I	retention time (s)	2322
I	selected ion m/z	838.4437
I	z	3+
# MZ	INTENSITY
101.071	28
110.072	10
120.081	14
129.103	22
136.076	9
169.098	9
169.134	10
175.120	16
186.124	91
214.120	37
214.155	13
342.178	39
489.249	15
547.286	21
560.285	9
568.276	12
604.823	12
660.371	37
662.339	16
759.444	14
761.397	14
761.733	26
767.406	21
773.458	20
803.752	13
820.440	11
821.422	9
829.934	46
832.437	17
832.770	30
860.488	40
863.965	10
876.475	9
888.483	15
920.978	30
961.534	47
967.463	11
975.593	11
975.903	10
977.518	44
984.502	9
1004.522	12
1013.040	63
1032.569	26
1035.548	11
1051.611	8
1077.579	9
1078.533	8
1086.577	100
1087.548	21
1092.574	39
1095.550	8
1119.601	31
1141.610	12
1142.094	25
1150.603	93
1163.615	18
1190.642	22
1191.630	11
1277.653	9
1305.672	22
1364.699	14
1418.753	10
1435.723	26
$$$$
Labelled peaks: none
Interpretation: unknown
Observed mass: 2512.309 Da

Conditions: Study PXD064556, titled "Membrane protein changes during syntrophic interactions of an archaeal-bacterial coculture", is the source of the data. Organisms in this study: Nitratidesulfovibrio vulgaris str. Hildenborough and Methanococcus maripaludis S2. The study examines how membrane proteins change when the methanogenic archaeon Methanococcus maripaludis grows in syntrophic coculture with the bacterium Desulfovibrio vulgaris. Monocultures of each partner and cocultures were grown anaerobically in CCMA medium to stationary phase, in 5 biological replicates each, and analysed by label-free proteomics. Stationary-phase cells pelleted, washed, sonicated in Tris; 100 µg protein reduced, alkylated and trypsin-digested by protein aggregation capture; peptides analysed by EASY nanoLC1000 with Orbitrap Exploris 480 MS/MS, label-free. Sample conditions: material: whole cells; medium: CCMA medium, anaerobic, 37 °C; time: stationary phase. Proteins were cut into peptides with trypsin. Note that the data were acquired on Orbitrap Exploris 480 with HCD fragmentation.